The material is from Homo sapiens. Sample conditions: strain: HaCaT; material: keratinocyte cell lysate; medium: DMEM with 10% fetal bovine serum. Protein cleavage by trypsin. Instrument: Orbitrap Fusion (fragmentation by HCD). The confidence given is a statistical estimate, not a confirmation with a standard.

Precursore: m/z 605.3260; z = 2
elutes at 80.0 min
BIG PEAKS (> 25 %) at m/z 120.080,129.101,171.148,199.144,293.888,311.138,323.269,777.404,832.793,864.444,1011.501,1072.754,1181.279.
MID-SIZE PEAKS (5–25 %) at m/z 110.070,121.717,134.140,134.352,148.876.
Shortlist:
1. VVFSGFGPIMR - 90%
Modified residues: none | Chemical formula: C57H88N14O13S | Mass error: -0.1 ppm | Matched intensity: 61% | Bond coverage: 3 of 10 | Protein: Protein AF-17 (MLLT6, P55198) | Organism: Homo sapiens | Observed mass: 1208.637 Da | Order taken from the database: G5-R11
What each peak is: y7 = 777.404, y8 = 864.444, y9 = 1011.501, b2 = 199.144, a2 = 171.148, imm. F = 120.080